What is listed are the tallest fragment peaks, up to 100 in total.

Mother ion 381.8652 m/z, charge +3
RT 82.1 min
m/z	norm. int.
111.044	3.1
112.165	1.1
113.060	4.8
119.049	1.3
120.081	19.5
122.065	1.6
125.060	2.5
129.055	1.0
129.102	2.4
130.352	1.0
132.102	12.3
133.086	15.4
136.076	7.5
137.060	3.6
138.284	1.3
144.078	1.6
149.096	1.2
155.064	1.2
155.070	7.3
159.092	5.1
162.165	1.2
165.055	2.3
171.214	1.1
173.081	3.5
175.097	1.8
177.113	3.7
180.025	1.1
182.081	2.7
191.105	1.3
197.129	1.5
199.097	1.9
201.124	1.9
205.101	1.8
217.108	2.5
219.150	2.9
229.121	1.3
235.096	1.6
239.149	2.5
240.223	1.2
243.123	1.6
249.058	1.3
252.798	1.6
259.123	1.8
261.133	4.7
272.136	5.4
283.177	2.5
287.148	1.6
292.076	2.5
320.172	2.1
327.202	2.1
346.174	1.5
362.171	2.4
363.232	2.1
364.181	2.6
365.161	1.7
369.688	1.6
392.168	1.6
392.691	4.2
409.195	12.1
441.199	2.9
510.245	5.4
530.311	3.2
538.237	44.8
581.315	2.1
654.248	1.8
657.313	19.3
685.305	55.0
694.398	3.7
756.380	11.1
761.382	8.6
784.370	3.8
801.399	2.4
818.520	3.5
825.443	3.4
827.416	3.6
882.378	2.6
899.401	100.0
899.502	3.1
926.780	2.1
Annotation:
132.102: y1 +L
272.136: b2 +RD
409.195: b3 +H
205.101: b3^2+
538.237: b4 +E
685.305: b5 +F
784.370: b6 +V
392.691: b6^2+
899.401: b7 +D
392.168: b3-NH3
882.378: b7-NH3
441.199: b7-H2O^2+
510.245: a4
657.313: a5
756.380: a6
201.124: internal DI-CO
229.121: internal DI
362.171: internal FVD
120.081: F immonium
Plausible peptides: {"RDHEFVDIL": 0.99}
Elemental formula: C51H78N14O16
Share of listed intensity explained: 65%
Bond coverage: 7 of 8
Order not shown by the fragments: R1-D2

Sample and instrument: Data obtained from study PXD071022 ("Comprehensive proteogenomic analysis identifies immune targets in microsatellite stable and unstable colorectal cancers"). The sample analysed here came from Homo sapiens. The sample: material: primary tumor tissue (large intestine); clinical group: colorectal adenocarcinoma; extract: HLA class I peptides (W6/32 immunoprecipitation). Take into account that no protease digestion was applied to these peptides. MS/MS acquired on Orbitrap Ascend.